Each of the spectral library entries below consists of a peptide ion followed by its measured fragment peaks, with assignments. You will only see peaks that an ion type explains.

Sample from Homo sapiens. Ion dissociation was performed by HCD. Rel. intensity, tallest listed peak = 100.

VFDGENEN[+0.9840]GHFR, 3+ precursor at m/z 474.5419
110.072 4 immonium H
120.082 100 immonium F
145.061 2 internal DG-CO
158.093 5 y1-NH3
159.077 2 internal GE-CO
173.056 6 internal DG
175.120 26 y1
187.072 4 internal GE
195.089 2 internal GH
219.150 37 a2
226.083 6 internal EN-H2O
235.108 2 internal FD-CO
244.094 4 internal EN
247.145 5 b2
258.639 4 y4++
263.105 6 internal FD
284.089 5 internal DGE-H2O
302.098 2 internal DGE
316.154 2 y5++
320.125 1 internal FDG
322.189 14 y2
371.667 6 y6-H2O++
429.183 3 y7-NH3++
437.696 2 y7++
493.707 2 y8-NH3++
516.271 37 y4
530.728 1 y9++
588.248 6 y10++
614.275 5 y5-NH3
631.297 38 y5
742.330 5 y6-H2O
760.344 9 y6
857.366 2 y7-NH3
874.384 14 y7
1060.455 2 y9
Est. probability: 0.99

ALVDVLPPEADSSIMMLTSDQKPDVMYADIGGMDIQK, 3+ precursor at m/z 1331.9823
129.102 8 y1-H2O
147.113 3 y1
157.134 14 a2
185.129 35 b2
187.108 4 internal VD-CO
215.103 11 internal VD
257.161 3 y2-H2O
284.197 23 b3
286.140 15 internal DIG
314.172 15 internal VDV
328.187 27 internal LVD
381.213 7 b4-H2O
388.257 7 y3
395.192 4 internal PPEA
399.224 100 b4
427.255 6 internal LVDV
470.298 28 a5
480.280 3 b5-H2O
498.293 73 b5
503.283 3 y4
510.220 16 internal PPEAD
583.383 4 a6
611.375 18 b6
691.341 7 y6
748.366 19 y7
861.452 25 y8
890.936 3 y16++
976.475 7 y9
1047.514 7 y10
1210.580 4 y11
1341.615 7 y12
1440.684 4 y13
1652.767 21 y15
1683.771 7 y31-NH3++
1692.285 30 y31++
1748.810 3 y32++
Est. probability: 0.99